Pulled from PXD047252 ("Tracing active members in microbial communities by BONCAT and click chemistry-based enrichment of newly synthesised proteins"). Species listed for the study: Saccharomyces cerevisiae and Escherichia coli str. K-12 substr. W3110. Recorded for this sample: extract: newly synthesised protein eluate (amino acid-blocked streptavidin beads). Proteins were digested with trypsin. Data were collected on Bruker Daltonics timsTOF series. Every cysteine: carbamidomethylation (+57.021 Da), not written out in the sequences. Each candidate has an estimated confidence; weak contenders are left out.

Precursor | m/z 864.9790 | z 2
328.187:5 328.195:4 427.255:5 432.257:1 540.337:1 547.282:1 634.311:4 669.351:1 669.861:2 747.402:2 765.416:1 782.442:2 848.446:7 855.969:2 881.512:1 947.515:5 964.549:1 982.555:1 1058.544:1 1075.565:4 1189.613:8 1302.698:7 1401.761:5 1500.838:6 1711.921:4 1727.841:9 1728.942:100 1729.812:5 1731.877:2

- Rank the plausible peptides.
  IDVVINQVTISDERK
P(correct): 99%

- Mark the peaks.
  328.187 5 b3
328.195 4 none
427.255 5 b4
432.257 1 y3
540.337 1 b5
547.282 1 y4
634.311 4 y5
669.351 1 none
669.861 2 none
747.402 2 y6
765.416 1 b7-NH3
782.442 2 b7
848.446 7 y7
855.969 2 prec-H2O++
881.512 1 b8
947.515 5 y8
964.549 1 b9-H2O
982.555 1 b9
1058.544 1 y9-NH3
1075.565 4 y9
1189.613 8 y10
1302.698 7 y11
1401.761 5 y12
1500.838 6 y13
1711.921 4 none
1727.841 9 none
1728.942 100 prec
1729.812 5 none
1731.877 2 none

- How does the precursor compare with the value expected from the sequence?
  The m/z calculates to 864.9782, so the error is +1.0 ppm.

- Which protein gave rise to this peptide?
  L-cystine-binding protein TcyJ (tcyJ, P0AEM9, Escherichia coli), residues 101 to 115.